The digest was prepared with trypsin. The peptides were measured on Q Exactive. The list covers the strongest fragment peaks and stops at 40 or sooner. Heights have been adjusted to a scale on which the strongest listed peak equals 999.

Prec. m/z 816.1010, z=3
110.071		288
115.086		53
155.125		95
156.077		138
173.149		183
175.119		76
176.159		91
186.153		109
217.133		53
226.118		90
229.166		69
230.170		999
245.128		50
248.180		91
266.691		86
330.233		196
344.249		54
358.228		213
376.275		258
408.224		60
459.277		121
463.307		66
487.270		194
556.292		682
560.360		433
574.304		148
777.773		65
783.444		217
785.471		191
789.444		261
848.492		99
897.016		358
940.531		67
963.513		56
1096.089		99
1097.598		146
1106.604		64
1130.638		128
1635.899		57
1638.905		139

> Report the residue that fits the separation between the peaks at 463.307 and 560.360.
The match is proline (P): gap 97.053, residue mass 97.053.

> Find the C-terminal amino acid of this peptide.
Lysine, i.e. K.

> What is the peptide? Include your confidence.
{"[TMT6plex]-QES[Phospho]PPAAAVRPFTPQPSK[TMT6plex]": "confident"}

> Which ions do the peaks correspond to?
{"376.275": "y1", "463.307": "y2", "560.360": "y3", "785.471": "y5", "1130.638": "y8", "848.492": "y14^2", "897.016": "y15^2", "358.228": "b1", "487.270": "b2", "556.292": "b3-H3PO4", "963.513": "b8-H3PO4", "330.233": "a1", "459.277": "a2", "783.444": "parent-H3PO4^3", "217.133": "int(PF-CO)", "226.118": "int(PQ)", "245.128": "int(PF)", "408.224": "int(PPAAA)", "230.170": "tag ion"}